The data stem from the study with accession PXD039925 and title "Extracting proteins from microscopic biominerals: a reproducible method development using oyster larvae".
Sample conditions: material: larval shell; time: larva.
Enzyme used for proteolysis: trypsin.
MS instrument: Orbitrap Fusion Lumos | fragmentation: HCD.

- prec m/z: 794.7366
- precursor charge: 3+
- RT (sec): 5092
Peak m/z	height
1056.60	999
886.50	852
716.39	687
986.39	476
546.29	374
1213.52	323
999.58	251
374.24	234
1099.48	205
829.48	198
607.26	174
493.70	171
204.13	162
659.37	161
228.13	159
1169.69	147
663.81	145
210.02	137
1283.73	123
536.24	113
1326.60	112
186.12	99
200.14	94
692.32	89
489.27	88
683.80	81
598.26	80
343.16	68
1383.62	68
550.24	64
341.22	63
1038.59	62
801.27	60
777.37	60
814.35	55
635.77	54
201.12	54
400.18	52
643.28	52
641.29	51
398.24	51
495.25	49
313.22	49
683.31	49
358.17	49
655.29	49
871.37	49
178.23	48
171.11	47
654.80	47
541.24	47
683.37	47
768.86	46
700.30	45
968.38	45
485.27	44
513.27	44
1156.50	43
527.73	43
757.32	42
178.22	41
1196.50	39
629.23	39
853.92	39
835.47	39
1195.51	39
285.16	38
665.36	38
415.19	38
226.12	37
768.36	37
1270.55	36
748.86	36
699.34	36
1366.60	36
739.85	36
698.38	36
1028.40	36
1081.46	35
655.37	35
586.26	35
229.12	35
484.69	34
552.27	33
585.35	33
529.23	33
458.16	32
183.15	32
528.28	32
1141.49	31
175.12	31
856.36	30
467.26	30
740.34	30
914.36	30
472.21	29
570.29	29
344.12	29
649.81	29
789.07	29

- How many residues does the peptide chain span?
  Length: 29 residues.

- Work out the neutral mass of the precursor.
  Neutral mass: 2381.188 Da; formula: (m/z − 1.00728) × 3.

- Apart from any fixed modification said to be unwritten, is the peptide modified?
  Yes. Modification list: deamidation on N4.

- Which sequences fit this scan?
  GKGN(deam)GGGGGGGGGDINIGLGLGIGDGIGK (confidence 90%)

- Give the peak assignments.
  171.11 → int. IG
186.12 → b2
200.14 → int. IN-CO
201.12 → int. DI-CO
204.13 → y2
226.12 → b3-NH3
228.13 → int. IN
229.12 → int. DI
285.16 → int. NIG
341.22 → int. INI
343.16 → int. DIN
358.17 → b4
374.24 → y4
398.24 → int. INIG
400.18 → int. GDIN
415.19 → b5
472.21 → b6
484.69 → b14-H2O²⁺
489.27 → y5
493.70 → b14²⁺
528.28 → y6-H2O
529.23 → b7
541.24 → b15-H2O²⁺
546.29 → y6
550.24 → b15²⁺
585.35 → y13²⁺
586.26 → b8
598.26 → b16-H2O²⁺
607.26 → b16²⁺
643.28 → b9
654.80 → b17-H2O²⁺
655.29 → b17-NH3²⁺
659.37 → y7
663.81 → b17²⁺
683.31 → b18-H2O²⁺
683.80 → b18-NH3²⁺
692.32 → b18²⁺
698.38 → y8-H2O
700.30 → b10
716.39 → y8
739.85 → b19-H2O²⁺
740.34 → b19-NH3²⁺
748.86 → b19²⁺
757.32 → b11
768.36 → b20-H2O²⁺
768.86 → b20-NH3²⁺
777.37 → b20²⁺
789.07 → prec-NH3³⁺
814.35 → b12
829.48 → y9
871.37 → b13
886.50 → y10
968.38 → b14-H2O
986.39 → b14
999.58 → y11
1038.59 → y12-H2O
1056.60 → y12
1081.46 → b15-H2O
1099.48 → b15
1169.69 → y13
1195.51 → b16-H2O
1196.50 → b16-NH3
1213.52 → b16
1283.73 → y14
1326.60 → b17
1366.60 → b18-NH3
1383.62 → b18

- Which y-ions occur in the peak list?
  y2, y4, y5, y6, y7, y8, y9, y10, y11, y12, y13 and y14.

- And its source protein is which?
  Uncharacterized protein (A0A8W8P2Z1, Magallana gigas), residues 219 to 247; it is shared, with other genes numbering 2.

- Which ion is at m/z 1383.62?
  m/z 1383.62 is b18: the first 18 residues (GKGNGGGGGGGGGDINIG), charge 1+.

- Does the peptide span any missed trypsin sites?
  The chain stayed uncut after K2, which makes 1.